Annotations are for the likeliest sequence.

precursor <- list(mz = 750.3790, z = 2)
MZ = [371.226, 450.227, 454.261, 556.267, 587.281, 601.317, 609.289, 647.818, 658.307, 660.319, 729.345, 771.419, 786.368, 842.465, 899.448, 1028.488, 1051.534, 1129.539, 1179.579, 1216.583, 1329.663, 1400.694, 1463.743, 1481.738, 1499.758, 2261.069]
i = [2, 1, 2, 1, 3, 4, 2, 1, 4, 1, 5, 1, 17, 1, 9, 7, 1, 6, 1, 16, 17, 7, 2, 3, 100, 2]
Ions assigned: 450.227 y4 | 587.281 y5 +H | 658.307 y6 +A | 729.345 y7 +A | 786.368 y8 +G | 899.448 y9 +L | 1028.488 y10 +E | 1129.539 y11 +T | 1216.583 y12 +S | 1329.663 y13 +L | 1400.694 y14 +A | 371.226 b4 | 601.317 b6 +TE | 771.419 b8 +LG | 842.465 b9 +A | 1179.579 b12 +AHE | 556.267 y11-H2O²⁺ | 454.261 b5-H2O | 1499.758 parent
Candidate sequences:
1. VALSTELGAAHESSK | secure, 99%
Modified residues: none
Formula: C63H106N18O24
Error: -12.9 ppm
Explained intensity: 94%
Cleavages seen: 12 of 14
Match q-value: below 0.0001
Taxon: Periconia digitata
Measured neutral mass: 1498.743 Da

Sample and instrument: Biological source: Periconia digitata. Sample details: strain: Y3 (CNCM I-4278); material: mycelium. Proteolysis: trypsin. Data acquired on timsTOF Pro.